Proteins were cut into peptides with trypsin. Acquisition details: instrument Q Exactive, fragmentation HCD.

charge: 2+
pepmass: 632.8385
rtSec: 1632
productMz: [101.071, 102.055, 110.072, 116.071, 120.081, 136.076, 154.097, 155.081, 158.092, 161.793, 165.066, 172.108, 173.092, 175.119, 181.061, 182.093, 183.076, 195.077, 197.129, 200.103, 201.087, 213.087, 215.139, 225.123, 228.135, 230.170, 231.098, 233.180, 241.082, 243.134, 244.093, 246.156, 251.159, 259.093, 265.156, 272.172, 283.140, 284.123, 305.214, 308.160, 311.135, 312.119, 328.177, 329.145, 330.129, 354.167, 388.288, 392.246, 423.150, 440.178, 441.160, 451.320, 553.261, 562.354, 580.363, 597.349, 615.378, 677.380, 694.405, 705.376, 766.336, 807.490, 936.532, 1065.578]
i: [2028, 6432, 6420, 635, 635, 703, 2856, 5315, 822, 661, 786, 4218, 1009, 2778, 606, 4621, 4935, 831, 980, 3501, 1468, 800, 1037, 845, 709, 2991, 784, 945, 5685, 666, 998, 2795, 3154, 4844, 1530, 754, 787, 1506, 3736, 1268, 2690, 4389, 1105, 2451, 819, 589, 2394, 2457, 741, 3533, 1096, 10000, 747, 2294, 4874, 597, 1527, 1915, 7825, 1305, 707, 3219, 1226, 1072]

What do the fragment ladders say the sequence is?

Given a precursor m/z of 632.8385 and a charge of 2+, the neutral mass equals 1263.662 Da.

y fragments, read from the C-terminus, starting with one water and one proton (19.018):
y1 451.320: +432.302 = K(+304.21)
y2 580.363: +129.043 = E
y3 694.405: +114.042 = N
y4 807.490: +113.085 = L/I
y5 936.532: +129.042 = E
y6 1065.578: +129.046 = E
What is left from the last y ion to MH+: 199.09 = possibly A + Q (order not shown)

b series (read from the N-terminus; start 1.007, a proton):
b2 200.103: +199.096 = possibly A + Q (order not shown)
b3 329.145: +129.042 = E

Putting the steps together: [199.096]EELNEK(tmtpro). This is not a full sequence. I and L are not distinguished.

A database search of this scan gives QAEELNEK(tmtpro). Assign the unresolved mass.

The gap of 199.096 is QA, calculated 199.096.
Peptide mass: 1263.663 Da (calculated).

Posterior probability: 99%
Peak annotations: {"451.320": "y1", "694.405": "y3", "102.055": "imm. E", "241.082": "int. EE-18", "183.076": "b2-17", "580.363": "y2", "259.093": "int. EE", "182.093": "b2-18", "312.119": "b3-17", "172.108": "a2", "305.214": "tag ion", "440.178": "b4-18", "200.103": "b2", "807.490": "y4", "311.135": "b3-18", "329.145": "b3", "562.354": "y2-18", "101.071": "a1", "677.380": "y3-17", "201.087": "int. AE", "936.532": "y5", "441.160": "b4-17", "1065.578": "y6", "215.139": "int. EL-28", "173.092": "int. AE-28", "244.093": "int. NE", "225.123": "int. EL-18", "330.129": "int. AEE", "231.098": "int. EE-28", "553.261": "b5-18", "228.135": "int. LN", "243.134": "int. EL"}